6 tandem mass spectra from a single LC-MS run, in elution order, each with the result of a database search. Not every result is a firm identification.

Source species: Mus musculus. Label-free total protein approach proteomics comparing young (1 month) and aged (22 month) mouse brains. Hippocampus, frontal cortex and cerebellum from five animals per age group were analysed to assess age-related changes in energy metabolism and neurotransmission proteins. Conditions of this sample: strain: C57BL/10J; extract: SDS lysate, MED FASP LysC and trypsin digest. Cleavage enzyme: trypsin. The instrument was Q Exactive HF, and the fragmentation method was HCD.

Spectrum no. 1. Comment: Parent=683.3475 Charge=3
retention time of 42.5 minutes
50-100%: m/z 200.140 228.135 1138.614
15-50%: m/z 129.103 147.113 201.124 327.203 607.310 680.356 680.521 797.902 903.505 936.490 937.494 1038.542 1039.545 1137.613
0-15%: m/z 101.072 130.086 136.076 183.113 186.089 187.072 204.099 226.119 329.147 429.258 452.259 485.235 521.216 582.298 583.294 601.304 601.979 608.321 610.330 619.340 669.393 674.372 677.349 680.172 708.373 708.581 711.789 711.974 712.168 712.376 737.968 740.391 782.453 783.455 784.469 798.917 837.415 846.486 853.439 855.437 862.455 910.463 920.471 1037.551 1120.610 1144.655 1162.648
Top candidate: LDPQN(+0.98)HVLYSNRSAAYAK - 0.80
Precursor neutral mass: 2047.021 Da
Labelled peaks: 101.072 = imm Q; 129.103 = y1-H2O+; 130.086 = y1-NH3+; 136.076 = imm Y; 147.113 = y1+; 200.140 = y2-H2O+; 201.124 = a2+; 452.259 = y4+; 607.310 = y16+++; 610.330 = y6+; 677.349 = precursor-H2O+++; 740.391 = y13++; 797.902 = y14++; 862.455 = y8-H2O+; 910.463 = y16++

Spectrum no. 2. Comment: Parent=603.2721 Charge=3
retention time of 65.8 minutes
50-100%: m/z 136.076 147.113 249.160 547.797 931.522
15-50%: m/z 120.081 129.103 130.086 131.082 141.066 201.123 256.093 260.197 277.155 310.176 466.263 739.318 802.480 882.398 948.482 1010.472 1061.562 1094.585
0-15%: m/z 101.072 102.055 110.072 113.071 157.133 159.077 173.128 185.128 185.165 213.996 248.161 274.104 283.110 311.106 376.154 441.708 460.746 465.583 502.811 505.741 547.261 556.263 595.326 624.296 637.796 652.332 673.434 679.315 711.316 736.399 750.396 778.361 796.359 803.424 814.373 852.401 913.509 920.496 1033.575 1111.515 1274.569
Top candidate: GTDIM(+15.99)YTGTLDCW(+31.99)RK - 0.45; GTDIM(+15.99)YTGTLDC(+31.99)WRK - 0.40
Precursor neutral mass: 1806.794 Da
Labelled peaks, assuming the first: 129.103 = y1-H2O+; 130.086 = y1-NH3+; 131.082 = a2+; 136.076 = imm Y; 141.066 = b2-H2O+; 147.113 = y1+; 159.077 = b2+; 256.093 = b3-H2O+; 274.104 = b3+; 376.154 = internal DIM(+15.99); 505.741 = y8++; 547.261 = y9-H2O++; 556.263 = y9++; 624.296 = y4+; 637.796 = y10++; 679.315 = y11-CH4SO++; 711.316 = y11++; 739.318 = y5+; 852.401 = y6+; 1010.472 = y8+; 1111.515 = y9+; 1274.569 = y10+

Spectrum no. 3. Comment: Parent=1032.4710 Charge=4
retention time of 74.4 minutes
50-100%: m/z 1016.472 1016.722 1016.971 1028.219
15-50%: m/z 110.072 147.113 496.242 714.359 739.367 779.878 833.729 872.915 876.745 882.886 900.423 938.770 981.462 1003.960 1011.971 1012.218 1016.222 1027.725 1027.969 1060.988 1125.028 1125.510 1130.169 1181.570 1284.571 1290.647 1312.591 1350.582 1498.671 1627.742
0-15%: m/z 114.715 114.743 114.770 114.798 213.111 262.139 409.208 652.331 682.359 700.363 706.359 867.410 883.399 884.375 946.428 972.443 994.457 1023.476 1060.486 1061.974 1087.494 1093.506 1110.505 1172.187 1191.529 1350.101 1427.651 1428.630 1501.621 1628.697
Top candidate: TGTLTQNRM(+15.99)TVAHMWFDNQIHEADTTENQSGVSFDK via the M+1 peak - 0.98
Elemental formula: C174H265N51O62S2; Calculated monoisotopic mass: 4124.8593 Da; Precursor neutral mass: 4125.855 Da (M+1 peak); Order taken from the database: T1-R8, M9-A12, F16-D17, G31-V32
Labelled peaks: 110.072 = imm H; 147.113 = y1+; 262.139 = y2+; 409.208 = y3+; 496.242 = y4+; 652.331 = y6+; 714.359 = b13++; 739.367 = y7+; 779.878 = b14++; 833.729 = b21+++; 867.410 = y8+; 872.915 = b15++; 876.745 = b22+++; 882.886 = y16++; 900.423 = b23+++; 938.770 = b24+++; 972.443 = b25+++; 981.462 = y9+; 994.457 = y18-H2O++; 1003.960 = b17++; 1016.222 = precursor-CH4SO++++; 1016.472 = precursor-CH4SO++++ 13C; 1016.722 = precursor-CH4SO++++ 13C2; 1016.971 = precursor-CH4SO++++ 13C3; 1027.725 = precursor-H2O++++; 1027.969 = precursor-NH3++++; 1028.219 = precursor-NH3++++ 13C; 1060.486 = y19++; 1060.988 = b18++; 1110.505 = y10+; 1125.028 = b19++; 1181.570 = b20++; 1191.529 = y21++; 1284.571 = y22++; 1290.647 = b12+; 1312.591 = y12+; 1427.651 = y13+; 1498.671 = y14+; 1627.742 = y28++

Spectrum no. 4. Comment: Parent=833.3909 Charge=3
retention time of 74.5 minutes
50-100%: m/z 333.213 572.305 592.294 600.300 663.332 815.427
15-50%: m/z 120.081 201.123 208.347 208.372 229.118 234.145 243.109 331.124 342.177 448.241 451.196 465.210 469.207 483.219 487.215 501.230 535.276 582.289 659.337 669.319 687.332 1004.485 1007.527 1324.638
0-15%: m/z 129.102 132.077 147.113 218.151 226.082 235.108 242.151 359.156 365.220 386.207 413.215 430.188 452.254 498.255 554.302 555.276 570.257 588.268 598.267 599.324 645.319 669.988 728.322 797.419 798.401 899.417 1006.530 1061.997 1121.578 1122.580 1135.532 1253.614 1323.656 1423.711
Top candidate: DLFDPIIEERHGGYQP(+15.99)SDEHK - 0.35
Precursor neutral mass: 2497.151 Da
Labelled peaks: 120.081 = imm F; 129.102 = y1-H2O+; 147.113 = y1+; 201.123 = a2+; 229.118 = b2+; 413.215 = y3+; 570.257 = b5-H2O+; 588.268 = b5+; 728.322 = y6+; 899.417 = y15++; 1004.485 = y17++; 1061.997 = y18++; 1135.532 = y19++

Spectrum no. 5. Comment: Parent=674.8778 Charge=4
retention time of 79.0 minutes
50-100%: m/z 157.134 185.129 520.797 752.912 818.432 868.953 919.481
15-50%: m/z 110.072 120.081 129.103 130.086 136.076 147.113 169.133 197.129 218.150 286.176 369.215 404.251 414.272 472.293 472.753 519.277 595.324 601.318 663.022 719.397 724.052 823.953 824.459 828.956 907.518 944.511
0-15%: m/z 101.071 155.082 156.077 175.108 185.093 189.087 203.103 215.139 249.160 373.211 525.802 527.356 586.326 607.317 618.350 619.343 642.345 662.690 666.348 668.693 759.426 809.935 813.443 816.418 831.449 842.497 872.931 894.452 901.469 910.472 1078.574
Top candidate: EGSLRIIRN(+0.98)GIGIHEHASIDLPGIK - 0.40
Precursor neutral mass: 2695.482 Da
Labelled peaks: 110.072 = imm H; 129.103 = y1-H2O+; 130.086 = y1-NH3+; 147.113 = y1+; 414.272 = y4+; 520.797 = b9++; 525.802 = y10++; 527.356 = y5+; 595.324 = b16+++; 724.052 = b20+++; 759.426 = b14++; 823.953 = b15++; 824.459 = b15++ 13C; 828.956 = y16++; 842.497 = y8+; 919.481 = b17-NH3++

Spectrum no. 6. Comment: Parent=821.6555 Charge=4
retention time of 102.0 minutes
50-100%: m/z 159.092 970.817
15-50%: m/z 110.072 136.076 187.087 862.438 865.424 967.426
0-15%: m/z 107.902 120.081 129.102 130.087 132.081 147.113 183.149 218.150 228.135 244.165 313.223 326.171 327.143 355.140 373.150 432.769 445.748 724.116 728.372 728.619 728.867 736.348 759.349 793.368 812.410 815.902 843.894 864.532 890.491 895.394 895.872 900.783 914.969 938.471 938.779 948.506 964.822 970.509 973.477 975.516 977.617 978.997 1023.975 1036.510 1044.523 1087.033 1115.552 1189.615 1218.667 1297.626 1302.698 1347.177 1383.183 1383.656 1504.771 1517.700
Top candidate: EGWPLDIRVGLIGSCTNSSYEDMGRSAAVAK via the M+1 peak - 0.90
Elemental formula: C140H224N40O47S2; Calculated monoisotopic mass: 3281.5809 Da; Precursor neutral mass: 3282.593 Da (M+1 peak); Order taken from the database: E1-W3, I7-L11, G13-S14, Y20-D22, M23-V29
Labelled peaks: 129.102 = y1-H2O+; 130.087 = y1-NH3+; 136.076 = imm Y; 147.113 = y1+; 159.092 = imm W; 218.150 = y2+; 326.171 = internal PLD; 355.140 = b3-H2O+; 373.150 = b3+; 445.748 = y9++; 728.372 = y28++++; 728.619 = y28++++ 13C; 728.867 = y28++++ 13C2; 736.348 = y14++; 793.368 = y15++; 843.894 = y16++; 862.438 = y25+++; 890.491 = y9+; 895.394 = y17++; 900.783 = y26+++; 938.471 = y27+++; 967.426 = y19++; 970.817 = y28+++; 1023.975 = y20++; 1218.667 = b11-H2O+; 1297.626 = y12+